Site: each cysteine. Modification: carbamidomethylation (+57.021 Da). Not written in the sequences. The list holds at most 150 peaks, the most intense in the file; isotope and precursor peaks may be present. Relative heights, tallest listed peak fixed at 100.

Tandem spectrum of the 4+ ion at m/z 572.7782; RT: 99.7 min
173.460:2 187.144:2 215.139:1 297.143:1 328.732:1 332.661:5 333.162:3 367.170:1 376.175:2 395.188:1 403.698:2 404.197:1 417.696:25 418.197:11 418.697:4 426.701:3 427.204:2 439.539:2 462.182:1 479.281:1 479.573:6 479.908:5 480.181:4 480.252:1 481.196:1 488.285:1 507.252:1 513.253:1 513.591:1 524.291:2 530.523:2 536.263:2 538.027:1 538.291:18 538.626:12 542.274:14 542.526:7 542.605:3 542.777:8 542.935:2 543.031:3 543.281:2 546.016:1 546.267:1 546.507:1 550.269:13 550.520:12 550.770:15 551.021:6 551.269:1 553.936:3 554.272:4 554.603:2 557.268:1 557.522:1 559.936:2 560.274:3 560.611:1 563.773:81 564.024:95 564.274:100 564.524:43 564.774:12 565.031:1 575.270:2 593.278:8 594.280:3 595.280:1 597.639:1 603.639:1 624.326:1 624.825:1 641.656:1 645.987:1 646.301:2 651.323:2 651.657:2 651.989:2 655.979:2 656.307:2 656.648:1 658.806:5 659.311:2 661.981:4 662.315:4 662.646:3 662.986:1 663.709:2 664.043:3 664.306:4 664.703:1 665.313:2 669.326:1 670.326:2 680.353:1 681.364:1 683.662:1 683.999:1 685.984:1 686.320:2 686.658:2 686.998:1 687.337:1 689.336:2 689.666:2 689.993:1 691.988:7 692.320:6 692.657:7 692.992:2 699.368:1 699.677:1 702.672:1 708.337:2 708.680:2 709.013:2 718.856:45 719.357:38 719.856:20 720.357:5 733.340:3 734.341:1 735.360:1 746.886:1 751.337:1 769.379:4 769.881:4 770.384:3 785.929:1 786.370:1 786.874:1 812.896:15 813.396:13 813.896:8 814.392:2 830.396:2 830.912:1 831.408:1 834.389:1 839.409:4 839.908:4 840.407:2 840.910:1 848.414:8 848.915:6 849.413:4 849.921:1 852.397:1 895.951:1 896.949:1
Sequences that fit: {"FGGSMLASTPEFYQVCHTKK": "very likely"}
Formula: C102H154N26O30S2 | Cleavages seen: 6 of 19 | Neutral mass: 2287.084 Da | Peptide ends: one end was not made by the enzyme | Order taken from the database: F1-M5, E11-K20
What each peak is:
  670.326 y10²⁺
  718.856 y11²⁺
  479.573 y11³⁺
  769.379 y12²⁺
  513.253 y12³⁺
  812.896 y13²⁺
  848.414 y14²⁺
  603.639 y15³⁺
  593.278 b6
  852.397 b9
  839.409 y14-H2O²⁺
  895.951 y15-H2O²⁺
  462.182 b5-H2O
  575.270 b6-H2O
  646.301 b7-H2O
  733.340 b8-H2O
  834.389 b9-H2O
  479.908 y11³⁺ M+1
  513.591 y12³⁺ M+1
  594.280 b6 M+1
  595.280 b6 M+2
  719.357 y11²⁺ M+1
  719.856 y11²⁺ M+2
  720.357 y11²⁺ M+3
  734.341 b8-H2O M+1
  769.881 y12²⁺ M+1
  770.384 y12²⁺ M+2
  813.396 y13²⁺ M+1
  813.896 y13²⁺ M+2
  814.392 y13²⁺ M+3
  839.908 y14-H2O²⁺ M+1
  840.407 y14-H2O²⁺ M+2
  840.910 y14-H2O²⁺ M+3
  848.915 y14²⁺ M+1
  849.413 y14²⁺ M+2
  849.921 y14²⁺ M+3

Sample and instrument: Derived from Mus musculus. Sample details: run type: fraction series; strain: C57BL/6; material: cerebellum; extract: synaptosome fraction; treatment: DSSO cross-linking; fraction: SCX fraction 19. Digested with trypsin. Tandem mass spectra were obtained on LTQ Orbitrap Elite by means of CID fragmentation.